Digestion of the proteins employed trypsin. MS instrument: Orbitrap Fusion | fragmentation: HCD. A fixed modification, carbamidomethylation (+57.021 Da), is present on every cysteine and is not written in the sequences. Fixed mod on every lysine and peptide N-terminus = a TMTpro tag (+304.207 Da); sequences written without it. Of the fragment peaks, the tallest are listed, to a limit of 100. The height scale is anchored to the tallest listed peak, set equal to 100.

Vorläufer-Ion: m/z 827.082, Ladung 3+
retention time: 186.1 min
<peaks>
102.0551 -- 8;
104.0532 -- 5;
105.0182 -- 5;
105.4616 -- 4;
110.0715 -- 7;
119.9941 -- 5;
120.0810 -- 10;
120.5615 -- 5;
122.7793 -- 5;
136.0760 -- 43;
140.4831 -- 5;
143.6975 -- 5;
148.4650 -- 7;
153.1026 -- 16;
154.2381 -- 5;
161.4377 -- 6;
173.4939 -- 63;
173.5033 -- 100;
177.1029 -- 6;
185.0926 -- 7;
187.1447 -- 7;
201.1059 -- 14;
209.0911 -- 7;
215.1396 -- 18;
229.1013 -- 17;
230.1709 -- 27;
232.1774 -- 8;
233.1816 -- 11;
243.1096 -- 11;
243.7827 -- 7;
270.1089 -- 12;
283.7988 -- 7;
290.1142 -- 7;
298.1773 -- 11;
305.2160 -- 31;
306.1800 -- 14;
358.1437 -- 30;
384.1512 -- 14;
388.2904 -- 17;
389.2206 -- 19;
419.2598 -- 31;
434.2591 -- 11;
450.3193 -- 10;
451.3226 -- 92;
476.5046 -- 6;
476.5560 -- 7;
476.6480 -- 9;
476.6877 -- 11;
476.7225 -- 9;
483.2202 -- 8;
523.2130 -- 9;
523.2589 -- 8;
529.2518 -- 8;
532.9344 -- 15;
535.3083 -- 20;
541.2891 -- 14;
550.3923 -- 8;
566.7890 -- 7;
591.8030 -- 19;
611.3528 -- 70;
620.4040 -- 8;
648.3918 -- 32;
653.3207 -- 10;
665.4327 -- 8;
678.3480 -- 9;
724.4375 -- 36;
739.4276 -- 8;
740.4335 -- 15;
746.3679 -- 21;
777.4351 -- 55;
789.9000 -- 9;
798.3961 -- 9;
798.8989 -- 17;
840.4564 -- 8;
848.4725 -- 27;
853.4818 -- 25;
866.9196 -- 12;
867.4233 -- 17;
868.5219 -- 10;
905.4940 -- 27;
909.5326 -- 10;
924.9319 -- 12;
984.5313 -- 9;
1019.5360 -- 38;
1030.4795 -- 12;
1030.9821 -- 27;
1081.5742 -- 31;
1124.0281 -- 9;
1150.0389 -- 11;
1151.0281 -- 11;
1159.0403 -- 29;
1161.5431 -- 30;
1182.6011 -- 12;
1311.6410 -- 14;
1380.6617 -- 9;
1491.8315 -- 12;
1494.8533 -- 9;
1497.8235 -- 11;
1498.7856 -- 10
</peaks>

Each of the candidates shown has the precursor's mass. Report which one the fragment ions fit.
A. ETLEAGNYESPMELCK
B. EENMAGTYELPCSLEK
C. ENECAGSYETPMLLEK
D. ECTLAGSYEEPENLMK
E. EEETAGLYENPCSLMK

A fits best.

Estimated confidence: near certain, 99%
Interpreted peaks:
immonium E	102.0551
immonium M	104.0532
immonium Y	136.0760
int AGN	243.1096
tag ion	305.2160
y2 2+	306.1800
int PME	358.1437
b1	434.2591
y1	451.3226
b2	535.3083
y6 2+	541.2891
y2	611.3528
b3	648.3918
y3	724.4375
b4	777.4351
b5	848.4725
y4	853.4818
b6	905.4940
y5	984.5313
b7	1019.5360
y6	1081.5742
b8	1182.6011
b9	1311.6410
b10-H2O	1380.6617